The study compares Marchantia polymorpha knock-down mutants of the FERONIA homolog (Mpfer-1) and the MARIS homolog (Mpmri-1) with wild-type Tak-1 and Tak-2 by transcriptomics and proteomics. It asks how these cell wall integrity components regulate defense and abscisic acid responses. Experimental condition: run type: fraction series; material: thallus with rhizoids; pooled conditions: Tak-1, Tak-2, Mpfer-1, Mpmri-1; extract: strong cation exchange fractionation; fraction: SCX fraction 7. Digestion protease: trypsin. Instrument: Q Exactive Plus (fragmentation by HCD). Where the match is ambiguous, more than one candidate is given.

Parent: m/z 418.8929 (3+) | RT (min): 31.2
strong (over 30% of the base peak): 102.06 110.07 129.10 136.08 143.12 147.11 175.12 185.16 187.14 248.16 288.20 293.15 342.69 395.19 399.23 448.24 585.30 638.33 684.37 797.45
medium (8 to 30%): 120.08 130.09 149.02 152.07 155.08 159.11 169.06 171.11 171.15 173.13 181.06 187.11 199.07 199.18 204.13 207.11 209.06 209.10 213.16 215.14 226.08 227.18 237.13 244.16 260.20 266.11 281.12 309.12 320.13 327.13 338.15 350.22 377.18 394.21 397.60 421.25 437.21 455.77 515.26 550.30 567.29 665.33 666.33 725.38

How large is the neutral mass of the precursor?
Using (m/z − 1.00728) × 3, the mass is 1253.657 Da.

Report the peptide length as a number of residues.
It has 11 residues.

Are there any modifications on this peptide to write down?
Modifications to report: none.

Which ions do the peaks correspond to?
102.06 (a1), 110.07 (imm(H)), 129.10 (y1-18), 130.09 (y1-17), 147.11 (y1), 226.08 (b2-18), 248.16 (y2), 293.15 (y5^2), 320.13 (int HAE-18), 327.13 (b3-18), 338.15 (int HAE), 342.69 (y6^2), 350.22 (int IVH), 399.23 (y7^2), 421.25 (int IVHA), 437.21 (int VHAE), 448.24 (y4), 455.77 (y8^2), 567.29 (y5-18), 585.30 (y5), 684.37 (y6), 797.45 (y7)

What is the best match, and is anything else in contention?
ENTIIVHAETK, probability 0.99

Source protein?
pectinesterase (AXG93_2587s1480, A0A176WSB1), residues 152 to 162.